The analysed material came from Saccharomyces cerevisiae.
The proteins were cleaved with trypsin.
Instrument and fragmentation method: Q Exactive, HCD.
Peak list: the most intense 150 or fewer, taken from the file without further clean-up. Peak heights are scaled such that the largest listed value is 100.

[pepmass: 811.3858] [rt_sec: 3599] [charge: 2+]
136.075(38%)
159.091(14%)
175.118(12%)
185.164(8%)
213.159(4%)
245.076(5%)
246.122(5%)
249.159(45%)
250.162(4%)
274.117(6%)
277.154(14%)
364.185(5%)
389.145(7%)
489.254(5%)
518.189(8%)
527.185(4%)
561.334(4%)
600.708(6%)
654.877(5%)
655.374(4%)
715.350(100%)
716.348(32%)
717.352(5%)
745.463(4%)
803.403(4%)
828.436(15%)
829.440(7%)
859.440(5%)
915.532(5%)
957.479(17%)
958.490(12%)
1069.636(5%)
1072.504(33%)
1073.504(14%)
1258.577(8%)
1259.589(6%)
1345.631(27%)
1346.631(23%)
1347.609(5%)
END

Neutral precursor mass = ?
Applying (m/z − 1.00728) × 2 yields 1620.757 Da.

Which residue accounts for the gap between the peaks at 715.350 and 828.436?
Taking the difference yields 113.086, in agreement with leucine or isoleucine (L/I), residue mass 113.084.

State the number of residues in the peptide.
A total of 12 residues.

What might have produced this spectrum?
LYSWDEIPEWQR (0.99)

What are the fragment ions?
Y immonium 136.075, W immonium 159.091, y1 175.118, int. DE 245.076, int. SW-CO 246.122, a2 249.159, a2+i 250.162, int. SW 274.117, b2 277.154, b3 364.185, int. SWD 389.145, y3 489.254, int. SWDE 518.189, y5 715.350, y5+i 716.348, y5+2i 717.352, y6 828.436, y6+i 829.440, y7 957.479, y7+i 958.490, y8 1072.504, y8+i 1073.504, y9 1258.577, y9+i 1259.589, y10 1345.631, y10+i 1346.631

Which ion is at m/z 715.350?
The ion observed at m/z 715.350 is y5. It represents the last 5 residues (PEWQR), charge 1+.

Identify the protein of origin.
ADIPOR-like receptor IZH2 (IZH2, Q12442), residues 39 to 50.

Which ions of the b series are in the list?
b2 and b3.